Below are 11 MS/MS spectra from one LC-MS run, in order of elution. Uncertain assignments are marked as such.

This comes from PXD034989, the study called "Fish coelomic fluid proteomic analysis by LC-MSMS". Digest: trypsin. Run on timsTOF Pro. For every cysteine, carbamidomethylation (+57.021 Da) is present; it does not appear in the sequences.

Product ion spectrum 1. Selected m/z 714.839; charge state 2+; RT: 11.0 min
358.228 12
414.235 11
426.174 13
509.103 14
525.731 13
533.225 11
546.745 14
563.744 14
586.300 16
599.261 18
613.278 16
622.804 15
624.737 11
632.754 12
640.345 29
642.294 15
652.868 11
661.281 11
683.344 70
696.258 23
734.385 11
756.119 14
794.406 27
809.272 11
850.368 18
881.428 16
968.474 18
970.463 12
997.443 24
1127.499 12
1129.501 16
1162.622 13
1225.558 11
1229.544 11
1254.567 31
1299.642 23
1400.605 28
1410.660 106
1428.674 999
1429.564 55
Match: KATCSSTNFEVGK (90%)
Modified residues: only the fixed ones | Calculated monoisotopic mass: 1427.6715 Da | Order taken from the database: K1-A2, T3-C4, T7-N8, G12-K13
Annotated peaks: 414.235 [y4-H2O]; 563.744 [b10^2]; 613.278 [b11^2]; 642.294 [y12-NH3^2]; 794.406 [y7]; 850.368 [b8]; 881.428 [y8]; 968.474 [y9]; 997.443 [b9]; 1225.558 [b11]; 1229.544 [y11]; 1428.674 [precursor]

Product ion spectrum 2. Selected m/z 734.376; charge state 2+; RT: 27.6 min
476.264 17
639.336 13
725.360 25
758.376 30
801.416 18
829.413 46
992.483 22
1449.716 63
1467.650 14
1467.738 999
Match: RALSTDNAYESLK (90%)
Modified residues: none | Calculated monoisotopic mass: 1466.7365 Da | Order taken from the database: R1-N7, E10-K13
Annotated peaks: 476.264 [y4]; 639.336 [y5]; 725.360 [precursor-H2O^2]; 758.376 [b7]; 801.416 [a8]; 829.413 [b8]; 992.483 [b9]; 1467.738 [precursor]

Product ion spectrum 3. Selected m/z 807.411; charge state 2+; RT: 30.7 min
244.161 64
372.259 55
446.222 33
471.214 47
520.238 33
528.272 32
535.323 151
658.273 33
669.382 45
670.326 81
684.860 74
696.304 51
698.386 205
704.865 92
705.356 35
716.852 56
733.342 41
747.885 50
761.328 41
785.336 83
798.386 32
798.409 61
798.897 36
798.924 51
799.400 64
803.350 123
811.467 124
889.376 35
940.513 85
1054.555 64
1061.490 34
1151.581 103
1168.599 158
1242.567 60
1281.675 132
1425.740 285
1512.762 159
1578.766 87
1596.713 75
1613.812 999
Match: TSGSLNNELYYKPK (99%)
Modified residues: none | Calculated monoisotopic mass: 1612.8097 Da | Order taken from the database: P13-K14
Annotated peaks: 244.161 [y2]; 372.259 [y3]; 446.222 [b5]; 520.238 [int. NELY]; 535.323 [y4]; 684.860 [y11^2]; 698.386 [y5]; 704.865 [y12-NH3^2]; 747.885 [y13-H2O^2]; 785.336 [b8-H2O]; 798.409 [precursor-H2O^2]; 798.897 [precursor-NH3^2]; 799.400 [precursor-NH3^2 M+1]; 803.350 [b8]; 811.467 [y6]; 940.513 [y7]; 1054.555 [y8]; 1061.490 [b10-H2O]; 1151.581 [y9-NH3]; 1168.599 [y9]; 1242.567 [b11]; 1281.675 [y10]; 1425.740 [y12]; 1512.762 [y13]; 1613.812 [precursor]

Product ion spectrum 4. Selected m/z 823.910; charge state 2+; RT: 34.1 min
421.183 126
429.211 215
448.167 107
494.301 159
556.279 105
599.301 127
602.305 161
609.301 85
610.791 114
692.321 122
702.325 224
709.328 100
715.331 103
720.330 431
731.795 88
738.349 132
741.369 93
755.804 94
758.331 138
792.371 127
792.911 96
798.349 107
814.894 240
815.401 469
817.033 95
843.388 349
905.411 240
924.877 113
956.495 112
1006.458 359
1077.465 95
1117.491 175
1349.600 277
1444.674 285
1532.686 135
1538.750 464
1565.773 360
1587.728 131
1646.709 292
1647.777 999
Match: ALISQQTNAGELNCK (90%)
Modified residues: only the fixed ones | Calculated monoisotopic mass: 1645.8094 Da | Order taken from the database: A1-I3, S4-Q6, N8-A9, G10-L12, N13-K15
Annotated peaks: 421.183 [y3]; 702.325 [y6-H2O]; 720.330 [y6]; 814.894 [precursor-H2O^2]; 815.401 [precursor-NH3^2]; 905.411 [y8]; 1006.458 [y9]; 1117.491 [y10-NH3]; 1349.600 [y12]; 1444.674 [y13-H2O]

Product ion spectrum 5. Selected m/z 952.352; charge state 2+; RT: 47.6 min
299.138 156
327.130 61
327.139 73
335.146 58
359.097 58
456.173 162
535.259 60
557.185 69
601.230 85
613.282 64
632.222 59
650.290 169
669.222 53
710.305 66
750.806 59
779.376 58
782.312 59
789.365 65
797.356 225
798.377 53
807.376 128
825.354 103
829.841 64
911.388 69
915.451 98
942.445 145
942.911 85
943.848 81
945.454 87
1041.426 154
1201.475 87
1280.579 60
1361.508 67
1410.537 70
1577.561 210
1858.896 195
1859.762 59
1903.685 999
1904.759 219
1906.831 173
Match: YYESCCEDFDSICR (99%)
Modified residues: only the fixed ones | Calculated monoisotopic mass: 1902.6859 Da | Order taken from the database: E7-D8, S11-I12, C13-R14
Annotated peaks: 299.138 [a2]; 327.130 [b2]; 335.146 [y2]; 456.173 [b3]; 535.259 [y4]; 601.230 [y9^2]; 650.290 [y5]; 797.356 [y6]; 943.848 [precursor-NH3^2]; 1041.426 [y8]; 1201.475 [y9]; 1361.508 [y10]; 1577.561 [y12]; 1903.685 [precursor]

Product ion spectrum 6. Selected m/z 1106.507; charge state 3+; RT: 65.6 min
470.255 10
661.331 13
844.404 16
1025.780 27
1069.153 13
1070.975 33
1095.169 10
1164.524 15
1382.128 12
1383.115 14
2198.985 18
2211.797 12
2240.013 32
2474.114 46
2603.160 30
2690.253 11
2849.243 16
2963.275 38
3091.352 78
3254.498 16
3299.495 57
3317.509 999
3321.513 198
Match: LLQDSASEFSVNGESM(ox)TGQSGFHNIAFHYK (60%)
Annotated peaks: 470.255 [b4]; 844.404 [b8]; 1070.975 [y19^2]; 2240.013 [y20]; 2474.114 [y22]; 2603.160 [y23]; 2963.275 [y27]; 3091.352 [y28]; 3317.509 [precursor]

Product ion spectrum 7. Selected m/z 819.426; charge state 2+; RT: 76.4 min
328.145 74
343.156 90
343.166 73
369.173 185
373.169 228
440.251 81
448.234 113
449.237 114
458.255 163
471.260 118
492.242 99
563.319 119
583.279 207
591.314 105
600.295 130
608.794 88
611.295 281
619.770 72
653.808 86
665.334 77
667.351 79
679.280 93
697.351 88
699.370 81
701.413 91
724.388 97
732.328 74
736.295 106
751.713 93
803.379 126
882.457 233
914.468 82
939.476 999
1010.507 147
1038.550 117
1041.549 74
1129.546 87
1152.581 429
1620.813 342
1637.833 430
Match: TGVDINVGSALYVSDK (99%)
Modified residues: none | Calculated monoisotopic mass: 1636.8308 Da | Protein: Thyroxine-binding globulin (LOC109063184, A0A8C1XCG6) | Order taken from the database: T1-D4, S9-A10, V13-K16
Annotated peaks: 373.169 [b4]; 448.234 [y4]; 583.279 [b6-NH3]; 600.295 [b6]; 611.295 [y5]; 699.370 [b7]; 724.388 [y6]; 882.457 [y8]; 914.468 [b10]; 939.476 [y9]; 1010.507 [b11-NH3]; 1038.550 [y10]; 1152.581 [y11]; 1637.833 [precursor]

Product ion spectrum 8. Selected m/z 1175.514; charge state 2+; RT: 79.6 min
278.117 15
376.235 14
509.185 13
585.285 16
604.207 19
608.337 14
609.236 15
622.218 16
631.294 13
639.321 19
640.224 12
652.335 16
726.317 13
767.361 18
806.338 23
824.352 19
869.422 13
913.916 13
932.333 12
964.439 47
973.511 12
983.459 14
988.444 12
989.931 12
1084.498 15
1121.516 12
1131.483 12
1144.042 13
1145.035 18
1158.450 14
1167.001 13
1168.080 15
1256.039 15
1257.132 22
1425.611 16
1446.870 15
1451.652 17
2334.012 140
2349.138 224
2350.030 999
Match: EMYTDLATVNNDDEMNSLFK (90%)
Modified residues: none | Calculated monoisotopic mass: 2349.0141 Da | Order taken from the database: E1-D5, L6-A7, V9-D12, D13-M15, N16-K20
Annotated peaks: 608.337 [y5]; 622.218 [b5-H2O]; 640.224 [b5]; 806.338 [b7-H2O]; 824.352 [b7]; 983.459 [y8]; 1167.001 [precursor-NH3^2]; 1425.611 [y12]

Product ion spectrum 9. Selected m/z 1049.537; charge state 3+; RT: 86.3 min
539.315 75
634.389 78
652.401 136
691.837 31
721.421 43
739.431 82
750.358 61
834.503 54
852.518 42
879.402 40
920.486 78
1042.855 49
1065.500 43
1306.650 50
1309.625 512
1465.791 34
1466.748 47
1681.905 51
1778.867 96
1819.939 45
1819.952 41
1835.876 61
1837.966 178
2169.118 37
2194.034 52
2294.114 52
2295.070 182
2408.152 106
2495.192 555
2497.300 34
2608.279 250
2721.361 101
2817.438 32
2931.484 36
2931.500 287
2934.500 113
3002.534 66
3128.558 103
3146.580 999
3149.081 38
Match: GSAPILLSITDKDGPPFGAPFSVETQGETSK (99%)
Modified residues: none | Calculated monoisotopic mass: 3145.5819 Da | Protein: Cadherin-1 (LOC109104773, A0A9R0A3S1) | Order taken from the database: G1-S2, P4-I5, D11-D13, P16-A19, P20-F21, T25-K31
Annotated peaks: 539.315 [b6]; 634.389 [b7-H2O]; 652.401 [b7]; 721.421 [b8-H2O]; 739.431 [b8]; 750.358 [y7]; 834.503 [b9-H2O]; 852.518 [b9]; 879.402 [y8]; 1065.500 [y10]; 1309.625 [y12]; 1465.791 [b15]; 1778.867 [y17]; 1819.952 [b19-H2O]; 1835.876 [y18]; 1837.966 [b19]; 2169.118 [b22]; 2194.034 [y21]; 2295.070 [y22]; 2408.152 [y23]; 2495.192 [y24]; 2608.279 [y25]; 2721.361 [y26]; 2817.438 [y27-NH3]; 2931.500 [y28]; 3002.534 [y29]; 3146.580 [precursor]

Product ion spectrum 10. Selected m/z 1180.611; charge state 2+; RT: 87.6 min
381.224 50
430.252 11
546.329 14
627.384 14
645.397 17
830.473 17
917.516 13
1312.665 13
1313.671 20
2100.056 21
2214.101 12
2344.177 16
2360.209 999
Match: FLVSVVGQSMPLCFDVTVPHK (90%)
Modified residues: only the fixed ones | Calculated monoisotopic mass: 2359.2068 Da | Order taken from the database: F1-L2, V3-V5, G7-Q8, P11-V18, P19-H20
Annotated peaks: 381.224 [y3]; 546.329 [b5]; 627.384 [b6-H2O]; 645.397 [b6]; 830.473 [b8]; 917.516 [b9]; 1312.665 [y11]; 1313.671 [y11 M+1]; 2100.056 [y19]; 2214.101 [b20]; 2360.209 [precursor]

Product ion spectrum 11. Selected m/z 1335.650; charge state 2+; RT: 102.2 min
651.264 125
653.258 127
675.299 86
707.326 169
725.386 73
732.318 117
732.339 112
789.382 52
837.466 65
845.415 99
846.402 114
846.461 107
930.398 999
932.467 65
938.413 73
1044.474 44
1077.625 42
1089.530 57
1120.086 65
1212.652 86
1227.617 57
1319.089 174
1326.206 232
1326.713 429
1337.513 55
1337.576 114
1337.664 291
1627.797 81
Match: (pyro)-QFSLDTGILEENIAILPPNGECSVA (90%)
Modified residues: cyclisation to pyroglutamate on the N-terminus | Calculated monoisotopic mass: 2669.2894 Da | Order taken from the database: Q1-T6, L9-I13, A14-I15, P17-A25
Annotated peaks: 675.299 [b6]; 732.318 [b7]; 845.415 [b8]; 930.398 [y9]; 1227.617 [y12]; 1627.797 [b15]